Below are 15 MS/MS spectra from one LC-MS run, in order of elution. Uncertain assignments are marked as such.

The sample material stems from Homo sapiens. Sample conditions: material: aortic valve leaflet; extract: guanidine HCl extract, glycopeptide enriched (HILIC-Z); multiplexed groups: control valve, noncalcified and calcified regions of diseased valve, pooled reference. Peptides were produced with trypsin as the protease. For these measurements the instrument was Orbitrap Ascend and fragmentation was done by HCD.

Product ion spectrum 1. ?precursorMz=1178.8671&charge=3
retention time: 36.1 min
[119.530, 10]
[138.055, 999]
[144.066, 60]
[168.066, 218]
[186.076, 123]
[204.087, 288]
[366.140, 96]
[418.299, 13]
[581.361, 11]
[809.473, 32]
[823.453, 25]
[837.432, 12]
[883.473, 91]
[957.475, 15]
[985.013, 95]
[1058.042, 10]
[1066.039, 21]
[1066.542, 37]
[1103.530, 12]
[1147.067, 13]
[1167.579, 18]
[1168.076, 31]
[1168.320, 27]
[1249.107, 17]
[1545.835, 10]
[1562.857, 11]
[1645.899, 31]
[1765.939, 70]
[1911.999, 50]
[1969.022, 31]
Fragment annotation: HexNAc fragment (138.055) | HexNAc fragment (144.066) | HexNAc-2H2O (168.066) | HexNAc-H2O (186.076) | HexNAc (204.087) | HexHexNAc (366.140) | b1 (418.299) | b2 (581.361) | b4 (809.473) | Y1++ (883.473) | Y2++ (985.013) | Y2+Fuc++ (1058.042) | Y3++ (1066.039) | Y3++ isotope (1066.542) | Y4++ (1147.067) | Y0 (1562.857) | Y1 (1765.939) | Y1+Fuc (1911.999) | Y2 (1969.022)
First choice: (tmtpro)-LYLDHNN(HexNAc5Hex5Fuc1)LTR (probable)

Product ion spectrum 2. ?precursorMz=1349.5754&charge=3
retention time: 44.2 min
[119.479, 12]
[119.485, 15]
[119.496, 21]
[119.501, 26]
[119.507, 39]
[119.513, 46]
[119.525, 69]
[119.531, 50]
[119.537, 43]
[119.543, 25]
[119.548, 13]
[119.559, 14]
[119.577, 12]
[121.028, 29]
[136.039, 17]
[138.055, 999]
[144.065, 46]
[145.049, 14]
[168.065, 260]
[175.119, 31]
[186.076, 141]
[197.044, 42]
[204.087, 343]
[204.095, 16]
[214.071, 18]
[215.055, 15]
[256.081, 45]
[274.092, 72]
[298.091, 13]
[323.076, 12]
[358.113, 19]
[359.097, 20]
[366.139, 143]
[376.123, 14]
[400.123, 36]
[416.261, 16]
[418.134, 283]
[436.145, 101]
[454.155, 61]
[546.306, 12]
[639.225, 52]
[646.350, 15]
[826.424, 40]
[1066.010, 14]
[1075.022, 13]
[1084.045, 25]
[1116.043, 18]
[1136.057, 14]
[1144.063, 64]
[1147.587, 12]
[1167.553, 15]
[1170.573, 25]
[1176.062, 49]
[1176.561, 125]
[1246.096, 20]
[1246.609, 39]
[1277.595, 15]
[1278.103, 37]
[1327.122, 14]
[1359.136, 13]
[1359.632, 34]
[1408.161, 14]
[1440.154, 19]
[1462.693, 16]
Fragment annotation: HexNAc fragment (138.055) | HexNAc fragment (144.065) | HexNAc-2H2O (168.065) | y1 (175.119) | HexNAc-H2O (186.076) | HexNAc (204.087) | HexHexNAc (366.139) | y3 (416.261) | y5 (646.350) | b5 (826.424) | b8 (1170.573) | Y1++ (1176.062) | Y1++ isotope (1176.561) | Y2++ (1277.595) | Y2++ isotope (1278.103)
First choice: (tmtpro)-GTFTDC(cam)ALANM(ox)TEQIR with an N-glycan of about 1899 Da, composition not settled (probable)

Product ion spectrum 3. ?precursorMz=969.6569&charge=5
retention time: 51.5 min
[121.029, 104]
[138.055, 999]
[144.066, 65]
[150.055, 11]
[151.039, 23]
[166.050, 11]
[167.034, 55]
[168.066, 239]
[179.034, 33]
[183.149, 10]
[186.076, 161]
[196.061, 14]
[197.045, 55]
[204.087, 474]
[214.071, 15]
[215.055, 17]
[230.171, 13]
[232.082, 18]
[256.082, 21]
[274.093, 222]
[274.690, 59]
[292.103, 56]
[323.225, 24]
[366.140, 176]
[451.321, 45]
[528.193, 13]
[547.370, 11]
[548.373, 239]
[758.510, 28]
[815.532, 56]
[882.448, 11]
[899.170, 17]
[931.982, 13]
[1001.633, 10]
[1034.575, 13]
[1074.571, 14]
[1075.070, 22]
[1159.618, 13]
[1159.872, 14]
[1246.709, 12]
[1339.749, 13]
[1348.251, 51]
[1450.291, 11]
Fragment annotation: no assignments
First choice: no peptide assigned

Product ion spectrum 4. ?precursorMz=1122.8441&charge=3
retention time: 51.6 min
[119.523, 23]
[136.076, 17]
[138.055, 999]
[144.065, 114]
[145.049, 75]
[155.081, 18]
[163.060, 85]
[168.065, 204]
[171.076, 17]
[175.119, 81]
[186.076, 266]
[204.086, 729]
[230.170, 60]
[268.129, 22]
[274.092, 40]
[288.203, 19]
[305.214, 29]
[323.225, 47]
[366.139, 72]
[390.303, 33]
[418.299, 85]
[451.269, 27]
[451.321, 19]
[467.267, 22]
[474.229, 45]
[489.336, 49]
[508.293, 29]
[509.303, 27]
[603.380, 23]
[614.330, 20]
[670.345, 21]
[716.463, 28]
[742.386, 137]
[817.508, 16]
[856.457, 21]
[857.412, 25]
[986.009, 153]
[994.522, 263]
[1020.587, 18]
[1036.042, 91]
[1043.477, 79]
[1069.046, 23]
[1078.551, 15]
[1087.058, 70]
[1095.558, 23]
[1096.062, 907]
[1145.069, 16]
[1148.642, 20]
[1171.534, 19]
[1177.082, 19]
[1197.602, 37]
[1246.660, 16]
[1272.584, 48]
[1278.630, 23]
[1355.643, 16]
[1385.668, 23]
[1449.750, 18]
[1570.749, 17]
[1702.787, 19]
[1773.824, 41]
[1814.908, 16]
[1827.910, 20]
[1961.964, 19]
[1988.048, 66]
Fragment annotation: imm(Y) (136.076) | HexNAc fragment (138.055) | HexNAc fragment (144.065) | HexNAc-2H2O (168.065) | y1 (175.119) | HexNAc-H2O (186.076) | HexNAc (204.086) | y2 (288.203) | whole tag (305.214) | HexHexNAc (366.139) | a1 (390.303) | b1 (418.299) | y3 (451.269) | b2 (489.336) | b3 (603.380) | y4 (614.330) | b4 (716.463) | y5 (742.386) | b5 (817.508) | y6 (857.412) | Y0++ (994.522) | y8 (1043.477) | Y1++ (1096.062) | y9 (1171.534) | Y2++ (1197.602) | b9 (1246.660) | y10 (1272.584) | Y3++ (1278.630) | y11 (1385.668) | y13 (1570.749) | Y0 (1988.048)
First choice: (tmtpro)-LAN(HexNAc2Hex6)LTQGEDQYYLR (probable)

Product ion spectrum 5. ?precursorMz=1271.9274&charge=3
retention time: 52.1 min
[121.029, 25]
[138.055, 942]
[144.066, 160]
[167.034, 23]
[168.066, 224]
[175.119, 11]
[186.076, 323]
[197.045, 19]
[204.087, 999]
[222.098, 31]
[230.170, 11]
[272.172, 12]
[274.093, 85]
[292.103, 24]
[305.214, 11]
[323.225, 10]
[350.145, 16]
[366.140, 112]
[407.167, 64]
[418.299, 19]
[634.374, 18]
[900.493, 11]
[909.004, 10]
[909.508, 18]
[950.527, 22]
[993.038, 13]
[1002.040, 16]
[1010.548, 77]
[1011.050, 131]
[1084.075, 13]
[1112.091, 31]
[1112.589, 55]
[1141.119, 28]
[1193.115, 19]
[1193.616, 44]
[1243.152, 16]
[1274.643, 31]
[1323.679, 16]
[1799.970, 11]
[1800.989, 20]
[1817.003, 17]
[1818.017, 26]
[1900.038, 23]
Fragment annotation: HexNAc fragment (138.055) | HexNAc fragment (144.066) | HexNAc-2H2O (168.066) | y1 (175.119) | HexNAc-H2O (186.076) | HexNAc (204.087) | y2 (272.172) | NeuAc-H2O (274.093) | NeuAc (292.103) | whole tag (305.214) | HexHexNAc (366.140) | b1 (418.299) | b3 (634.374) | Y0++ (909.004) | Y0++ isotope (909.508) | Y1++ (1010.548) | Y1++ isotope (1011.050) | Y2++ (1112.091) | Y2++ isotope (1112.589) | Y3++ (1193.115) | Y3++ isotope (1193.616) | Y0 (1817.003) | Y0 isotope (1818.017)
First choice: (tmtpro)-ITDIEN(HexNAc6Hex3NeuAc1)GSLANIPR at M+1 (probable)

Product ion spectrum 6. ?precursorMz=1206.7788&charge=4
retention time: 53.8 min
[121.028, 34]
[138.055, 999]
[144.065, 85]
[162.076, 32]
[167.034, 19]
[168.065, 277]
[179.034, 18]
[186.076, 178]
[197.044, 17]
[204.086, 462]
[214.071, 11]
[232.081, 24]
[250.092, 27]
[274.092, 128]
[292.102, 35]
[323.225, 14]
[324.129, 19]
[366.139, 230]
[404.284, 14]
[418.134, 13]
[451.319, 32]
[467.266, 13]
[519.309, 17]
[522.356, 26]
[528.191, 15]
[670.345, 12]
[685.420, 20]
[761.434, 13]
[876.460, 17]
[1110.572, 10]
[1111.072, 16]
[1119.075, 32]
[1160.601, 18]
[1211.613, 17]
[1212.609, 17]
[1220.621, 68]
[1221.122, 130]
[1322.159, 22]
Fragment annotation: HexNAc fragment (138.055) | HexNAc fragment (144.065) | HexNAc-2H2O (168.065) | HexNAc-H2O (186.076) | HexNAc (204.086) | NeuAc-H2O (274.092) | NeuAc (292.102) | HexHexNAc (366.139) | b1 (404.284) | y1 (451.319) | b2 (519.309) | y2 (522.356) | Hex2HexNAc (528.191) | y3 (685.420) | b4 (761.434) | b5 (876.460) | Y0++ (1119.075) | Y1++ (1220.621) | Y1++ isotope (1221.122) | Y2++ (1322.159)
First choice: (tmtpro)-VDLEDFENNTAYAK(tmtpro) plus an N-glycan near 2587 Da; its composition is open (probable)

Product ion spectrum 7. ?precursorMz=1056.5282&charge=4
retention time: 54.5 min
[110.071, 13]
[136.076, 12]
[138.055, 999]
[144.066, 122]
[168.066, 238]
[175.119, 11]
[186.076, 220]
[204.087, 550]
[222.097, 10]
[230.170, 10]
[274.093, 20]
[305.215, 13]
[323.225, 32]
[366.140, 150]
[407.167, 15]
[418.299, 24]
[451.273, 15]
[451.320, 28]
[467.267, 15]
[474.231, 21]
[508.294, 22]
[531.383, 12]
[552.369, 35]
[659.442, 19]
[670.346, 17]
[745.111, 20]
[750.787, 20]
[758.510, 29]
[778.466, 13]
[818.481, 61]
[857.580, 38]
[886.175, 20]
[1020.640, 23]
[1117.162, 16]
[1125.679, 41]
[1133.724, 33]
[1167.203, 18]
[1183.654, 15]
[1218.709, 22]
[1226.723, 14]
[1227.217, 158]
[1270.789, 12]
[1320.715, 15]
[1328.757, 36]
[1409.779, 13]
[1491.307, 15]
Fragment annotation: imm(H) (110.071) | imm(Y) (136.076) | HexNAc fragment (138.055) | HexNAc fragment (144.066) | HexNAc-2H2O (168.066) | HexNAc-H2O (186.076) | HexNAc (204.087) | whole tag (305.215) | HexHexNAc (366.140) | b1 (418.299) | y1 (451.320) | b2 (531.383) | y2 (552.369) | b3 (659.442) | Y0+++ (750.787) | b4 (758.510) | Y1+++ (818.481) | b5 (857.580) | Y2+++ (886.175) | b6 (1020.640) | Y0++ (1125.679) | b7 (1133.724) | Y1++ (1227.217) | b8 (1270.789) | Y2++ (1328.757) | Y3++ (1409.779)
First choice: (tmtpro)-LLQVVYLHSNNITK(tmtpro) plus an N-glycan near 1972 Da; its composition is open, taking the precursor as the M+1 isotope peak (probable)

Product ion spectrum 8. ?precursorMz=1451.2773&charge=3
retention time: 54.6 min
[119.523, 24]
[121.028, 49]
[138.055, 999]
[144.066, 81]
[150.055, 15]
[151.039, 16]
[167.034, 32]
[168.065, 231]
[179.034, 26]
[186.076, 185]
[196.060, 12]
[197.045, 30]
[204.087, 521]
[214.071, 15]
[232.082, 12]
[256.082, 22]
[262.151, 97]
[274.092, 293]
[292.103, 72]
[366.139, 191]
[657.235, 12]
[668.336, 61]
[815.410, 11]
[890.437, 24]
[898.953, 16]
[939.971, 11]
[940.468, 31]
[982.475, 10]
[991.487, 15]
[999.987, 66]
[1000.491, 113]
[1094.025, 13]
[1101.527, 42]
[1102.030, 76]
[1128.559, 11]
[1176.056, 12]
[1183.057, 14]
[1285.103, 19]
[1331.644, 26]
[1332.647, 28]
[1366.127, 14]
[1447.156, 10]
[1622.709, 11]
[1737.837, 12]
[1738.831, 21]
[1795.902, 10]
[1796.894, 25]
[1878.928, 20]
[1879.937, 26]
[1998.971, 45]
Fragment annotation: HexNAc fragment (138.055) | HexNAc fragment (144.066) | HexNAc-2H2O (168.065) | HexNAc-H2O (186.076) | HexNAc (204.087) | y2 (262.151) | HexHexNAc (366.139) | y6 (668.336) | y7 (815.410) | Y1++ (999.987) | Y1++ isotope (1000.491) | y10 (1101.527) | b7 (1128.559) | Y0 (1795.902) | Y1 (1998.971)
First choice: (tmtpro)-FENQTGFPPPDSR with an N-glycan of about 2556 Da, composition not settled (probable)

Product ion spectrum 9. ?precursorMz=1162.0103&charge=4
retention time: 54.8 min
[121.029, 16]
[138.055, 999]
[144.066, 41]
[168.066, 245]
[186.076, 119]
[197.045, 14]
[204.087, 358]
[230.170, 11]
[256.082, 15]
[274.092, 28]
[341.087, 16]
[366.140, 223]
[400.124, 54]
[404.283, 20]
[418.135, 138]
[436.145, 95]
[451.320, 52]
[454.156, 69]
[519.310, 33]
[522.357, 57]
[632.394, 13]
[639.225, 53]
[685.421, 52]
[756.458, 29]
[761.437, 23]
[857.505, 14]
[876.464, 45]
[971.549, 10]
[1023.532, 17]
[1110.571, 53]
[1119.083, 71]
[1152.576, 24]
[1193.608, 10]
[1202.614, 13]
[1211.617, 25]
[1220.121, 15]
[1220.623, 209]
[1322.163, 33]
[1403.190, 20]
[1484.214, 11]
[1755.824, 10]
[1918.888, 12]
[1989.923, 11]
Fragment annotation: HexNAc fragment (138.055) | HexNAc fragment (144.066) | HexNAc-2H2O (168.066) | HexNAc-H2O (186.076) | HexNAc (204.087) | NeuAc-H2O (274.092) | HexHexNAc (366.140) | b1 (404.283) | y1 (451.320) | b2 (519.310) | y2 (522.357) | b3 (632.394) | y3 (685.421) | y4 (756.458) | b4 (761.437) | y5 (857.505) | b5 (876.464) | y6 (971.549) | b6 (1023.532) | Y0++ (1119.083) | b7 (1152.576) | Y1++ (1220.623) | Y2++ (1322.163) | Y3++ (1403.190) | Y4++ (1484.214)
First choice: (tmtpro)-VDLEDFENNTAYAK(tmtpro) with an N-glycan of about 2408 Da, composition not settled (probable)

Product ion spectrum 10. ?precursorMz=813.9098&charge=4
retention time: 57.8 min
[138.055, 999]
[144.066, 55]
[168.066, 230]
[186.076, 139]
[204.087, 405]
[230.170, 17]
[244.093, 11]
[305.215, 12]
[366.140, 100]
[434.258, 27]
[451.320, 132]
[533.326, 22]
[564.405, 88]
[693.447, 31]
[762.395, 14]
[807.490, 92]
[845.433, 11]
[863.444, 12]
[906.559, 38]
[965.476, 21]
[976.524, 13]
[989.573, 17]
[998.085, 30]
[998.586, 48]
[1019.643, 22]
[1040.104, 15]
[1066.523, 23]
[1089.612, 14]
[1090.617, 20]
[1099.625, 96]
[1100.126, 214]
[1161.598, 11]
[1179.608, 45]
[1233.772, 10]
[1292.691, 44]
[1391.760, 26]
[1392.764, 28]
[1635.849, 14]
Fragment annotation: HexNAc fragment (138.055) | HexNAc fragment (144.066) | HexNAc-2H2O (168.066) | HexNAc-H2O (186.076) | HexNAc (204.087) | internal NE (244.093) | whole tag (305.215) | HexHexNAc (366.140) | b1 (434.258) | y1 (451.320) | b2 (533.326) | y2 (564.405) | y3 (693.447) | b4 (762.395) | y4 (807.490) | b5-H2O (845.433) | b5 (863.444) | y5 (906.559) | b6 (976.524) | Y0++ (998.085) | Y0++ isotope (998.586) | y6 (1019.643) | b7 (1089.612) | Y1++ (1099.625) | Y1++ isotope (1100.126) | y8 (1233.772)
First choice: (tmtpro)-EVN(HexNAc3Hex4)DTLLVNELK(tmtpro) (probable)

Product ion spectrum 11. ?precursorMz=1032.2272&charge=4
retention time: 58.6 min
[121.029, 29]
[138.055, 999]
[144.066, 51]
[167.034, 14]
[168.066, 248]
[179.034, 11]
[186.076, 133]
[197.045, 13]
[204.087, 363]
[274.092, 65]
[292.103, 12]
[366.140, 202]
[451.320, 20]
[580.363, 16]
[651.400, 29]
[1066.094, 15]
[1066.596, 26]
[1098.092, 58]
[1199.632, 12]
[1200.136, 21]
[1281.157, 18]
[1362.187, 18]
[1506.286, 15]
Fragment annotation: HexNAc fragment (138.055) | HexNAc fragment (144.066) | HexNAc-2H2O (168.066) | HexNAc-H2O (186.076) | HexNAc (204.087) | HexHexNAc (366.140) | y1 (451.320) | y2 (580.363) | y3 (651.400) | Y1++ (1098.092) | Y2++ (1199.632) | Y2++ isotope (1200.136)
First choice: (tmtpro)-NM(ox)TLFSDLVAEK(tmtpro) carrying about 2134 Da of N-glycan of unsettled composition (probable)

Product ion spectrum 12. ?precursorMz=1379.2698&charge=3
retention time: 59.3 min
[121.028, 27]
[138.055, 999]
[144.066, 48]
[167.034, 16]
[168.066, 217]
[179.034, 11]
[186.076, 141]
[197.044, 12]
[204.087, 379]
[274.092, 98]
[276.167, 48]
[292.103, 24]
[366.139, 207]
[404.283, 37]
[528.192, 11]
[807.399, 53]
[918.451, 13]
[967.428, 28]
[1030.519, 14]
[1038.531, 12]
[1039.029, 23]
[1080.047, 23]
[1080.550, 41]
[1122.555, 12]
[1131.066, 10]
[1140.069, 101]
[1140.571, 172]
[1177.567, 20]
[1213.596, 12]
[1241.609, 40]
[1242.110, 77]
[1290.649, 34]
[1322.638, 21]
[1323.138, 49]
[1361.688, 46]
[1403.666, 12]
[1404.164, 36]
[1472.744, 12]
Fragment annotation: HexNAc fragment (138.055) | HexNAc fragment (144.066) | HexNAc-2H2O (168.066) | HexNAc-H2O (186.076) | HexNAc (204.087) | NeuAc-H2O (274.092) | y2 (276.167) | NeuAc (292.103) | HexHexNAc (366.139) | b1 (404.283) | Hex2HexNAc (528.192) | b4 (807.399) | b5 (967.428) | Y0++ (1038.531) | Y0++ isotope (1039.029) | Y1++ (1140.069) | Y1++ isotope (1140.571) | b7 (1177.567) | Y2++ (1241.609) | Y2++ isotope (1242.110) | b8 (1290.649) | Y3++ (1322.638) | Y3++ isotope (1323.138) | b9 (1361.688) | Y4++ (1403.666) | Y4++ isotope (1404.164)
First choice: (tmtpro)-VC(cam)QDC(cam)PLLAPLNDTR, glycosylated (about 2060 Da of glycan, composition uncertain) (probable)

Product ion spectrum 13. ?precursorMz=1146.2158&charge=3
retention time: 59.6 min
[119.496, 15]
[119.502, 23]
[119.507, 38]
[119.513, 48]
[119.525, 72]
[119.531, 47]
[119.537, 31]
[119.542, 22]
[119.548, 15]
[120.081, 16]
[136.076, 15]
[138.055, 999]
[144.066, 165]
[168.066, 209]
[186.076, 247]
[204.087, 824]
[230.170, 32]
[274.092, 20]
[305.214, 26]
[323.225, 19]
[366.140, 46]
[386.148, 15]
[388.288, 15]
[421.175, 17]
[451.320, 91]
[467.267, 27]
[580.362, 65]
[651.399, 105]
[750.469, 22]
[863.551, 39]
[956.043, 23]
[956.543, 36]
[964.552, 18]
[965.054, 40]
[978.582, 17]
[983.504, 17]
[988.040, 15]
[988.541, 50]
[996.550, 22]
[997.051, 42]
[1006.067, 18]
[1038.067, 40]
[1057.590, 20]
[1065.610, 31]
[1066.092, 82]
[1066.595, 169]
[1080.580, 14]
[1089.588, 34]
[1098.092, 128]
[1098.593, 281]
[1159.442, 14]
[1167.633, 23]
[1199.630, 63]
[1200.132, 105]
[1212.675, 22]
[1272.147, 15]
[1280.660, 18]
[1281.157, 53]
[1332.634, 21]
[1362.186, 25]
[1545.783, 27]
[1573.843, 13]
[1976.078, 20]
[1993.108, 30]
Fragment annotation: imm(F) (120.081) | HexNAc fragment (138.055) | HexNAc fragment (144.066) | HexNAc-2H2O (168.066) | HexNAc-H2O (186.076) | HexNAc (204.087) | whole tag (305.214) | HexHexNAc (366.140) | y1 (451.320) | y2 (580.362) | y3 (651.399) | y4 (750.469) | y5 (863.551) | y6 (978.582) | Y0++ (996.550) | Y0++ isotope (997.051) | y7 (1065.610) | Y1++ (1098.092) | Y1++ isotope (1098.593) | Y2++ (1199.630) | Y2++ isotope (1200.132) | y8 (1212.675) | Y3++ (1280.660) | Y3++ isotope (1281.157) | y11 (1573.843)
First choice: (tmtpro)-NM(ox)TLFSDLVAEK(tmtpro) carrying about 1445 Da of N-glycan of unsettled composition (probable)

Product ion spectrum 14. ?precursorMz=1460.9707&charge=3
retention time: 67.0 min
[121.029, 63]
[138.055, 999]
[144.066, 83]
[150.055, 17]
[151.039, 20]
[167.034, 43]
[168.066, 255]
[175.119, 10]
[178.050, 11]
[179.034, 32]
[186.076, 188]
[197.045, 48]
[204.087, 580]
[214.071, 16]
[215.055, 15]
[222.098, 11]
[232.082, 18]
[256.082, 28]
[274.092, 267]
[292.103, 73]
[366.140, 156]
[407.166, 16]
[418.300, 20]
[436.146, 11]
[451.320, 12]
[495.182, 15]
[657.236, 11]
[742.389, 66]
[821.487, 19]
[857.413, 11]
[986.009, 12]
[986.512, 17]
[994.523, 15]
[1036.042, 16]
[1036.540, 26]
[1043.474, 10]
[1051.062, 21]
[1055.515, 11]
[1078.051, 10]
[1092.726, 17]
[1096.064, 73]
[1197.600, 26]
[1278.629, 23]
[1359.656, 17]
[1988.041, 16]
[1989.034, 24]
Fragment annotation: HexNAc fragment (138.055) | HexNAc fragment (144.066) | HexNAc-2H2O (168.066) | y1 (175.119) | HexNAc-H2O (186.076) | HexNAc (204.087) | NeuAc-H2O (274.092) | NeuAc (292.103) | HexHexNAc (366.140) | b1 (418.300) | HexHexNAcNeuAc (657.236) | y5 (742.389) | y6 (857.413) | Y0++ (994.523) | y8 (1043.474) | Y1++ (1096.064) | Y2++ (1197.600) | Y3++ (1278.629) | Y4++ (1359.656) | Y0 (1988.041) | Y0 isotope (1989.034)
First choice: (tmtpro)-LANLTQGEDQYYLR carrying about 2393 Da of N-glycan of unsettled composition (probable)

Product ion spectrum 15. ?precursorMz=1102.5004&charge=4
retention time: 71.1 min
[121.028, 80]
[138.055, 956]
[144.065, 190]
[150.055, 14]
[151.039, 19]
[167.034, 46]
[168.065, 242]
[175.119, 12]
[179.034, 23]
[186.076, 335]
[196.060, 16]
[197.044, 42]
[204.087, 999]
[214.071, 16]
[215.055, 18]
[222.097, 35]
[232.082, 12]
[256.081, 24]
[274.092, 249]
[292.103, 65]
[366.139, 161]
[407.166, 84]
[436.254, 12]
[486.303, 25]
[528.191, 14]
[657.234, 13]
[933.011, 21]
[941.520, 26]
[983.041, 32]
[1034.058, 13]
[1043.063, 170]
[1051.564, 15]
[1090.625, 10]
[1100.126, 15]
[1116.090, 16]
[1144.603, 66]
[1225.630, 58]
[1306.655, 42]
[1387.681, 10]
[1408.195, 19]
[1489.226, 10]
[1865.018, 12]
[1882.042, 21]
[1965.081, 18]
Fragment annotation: HexNAc fragment (138.055) | HexNAc fragment (144.065) | HexNAc-2H2O (168.065) | y1 (175.119) | HexNAc-H2O (186.076) | HexNAc (204.087) | HexHexNAc (366.139) | b1 (436.254) | y4 (486.303) | Hex2HexNAc (528.191) | Y0++ (941.520) | Y1++ (1043.063) | y10 (1090.625) | Y1+Fuc++ (1116.090) | Y2++ (1144.603) | Y3++ (1225.630) | Y4++ (1306.655) | Y5++ (1387.681) | Y0 (1882.042)
First choice: (tmtpro)-MIENGSLSFLPTLR with an N-glycan of about 2524 Da, composition not settled, taking the precursor as the M+1 isotope peak (probable)